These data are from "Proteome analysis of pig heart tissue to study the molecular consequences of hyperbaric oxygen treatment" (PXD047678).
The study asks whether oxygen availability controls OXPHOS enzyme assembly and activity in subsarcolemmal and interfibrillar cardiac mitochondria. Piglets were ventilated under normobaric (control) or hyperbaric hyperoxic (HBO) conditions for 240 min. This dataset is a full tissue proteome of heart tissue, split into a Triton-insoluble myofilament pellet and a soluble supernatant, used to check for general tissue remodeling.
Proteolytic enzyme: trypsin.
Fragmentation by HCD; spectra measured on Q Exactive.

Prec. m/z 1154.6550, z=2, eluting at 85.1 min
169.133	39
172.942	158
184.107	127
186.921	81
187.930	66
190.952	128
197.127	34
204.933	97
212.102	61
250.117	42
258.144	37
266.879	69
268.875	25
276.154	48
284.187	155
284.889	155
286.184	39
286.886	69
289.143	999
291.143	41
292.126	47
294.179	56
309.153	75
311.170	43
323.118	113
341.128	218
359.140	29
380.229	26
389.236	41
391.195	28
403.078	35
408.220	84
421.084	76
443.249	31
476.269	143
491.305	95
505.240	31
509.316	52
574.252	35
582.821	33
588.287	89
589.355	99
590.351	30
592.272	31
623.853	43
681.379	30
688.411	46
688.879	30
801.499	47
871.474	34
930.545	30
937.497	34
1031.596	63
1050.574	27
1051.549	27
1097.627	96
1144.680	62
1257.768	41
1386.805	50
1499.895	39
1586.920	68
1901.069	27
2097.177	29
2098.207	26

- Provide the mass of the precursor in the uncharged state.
  From (m/z − 1.00728) × 2 we get 2307.295 Da.

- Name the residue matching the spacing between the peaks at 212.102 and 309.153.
  Gap: 97.051 | Match: proline (P) | Residue mass: 97.053

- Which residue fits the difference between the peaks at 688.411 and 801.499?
  The residue mass of leucine or isoleucine (L/I) is 113.084, which matches the gap of 113.088.

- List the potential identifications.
    NPPVNSLSLELLTELVISLEK, probability 0.99

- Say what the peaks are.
  184.107 is a2; 212.102 is b2; 258.144 is y2-H2O; 276.154 is y2; 291.143 is b3-H2O; 292.126 is b3-NH3; 294.179 is internal-PPV; 309.153 is b3; 311.170 is internal-PVN; 380.229 is a4; 389.236 is y3; 391.195 is b4-NH3; 408.220 is b4; 443.249 is internal-LSLE; 476.269 is y4; 505.240 is b5-NH3; 589.355 is y5; 592.272 is b6-NH3; 688.411 is y6; 801.499 is y7; 930.545 is y8; 1031.596 is y9; 1051.549 is b10; 1097.627 is y20++; 1144.680 is y10; 1257.768 is y11; 1386.805 is y12; 1499.895 is y13; 1586.920 is y14; 1901.069 is y17; 2097.177 is y19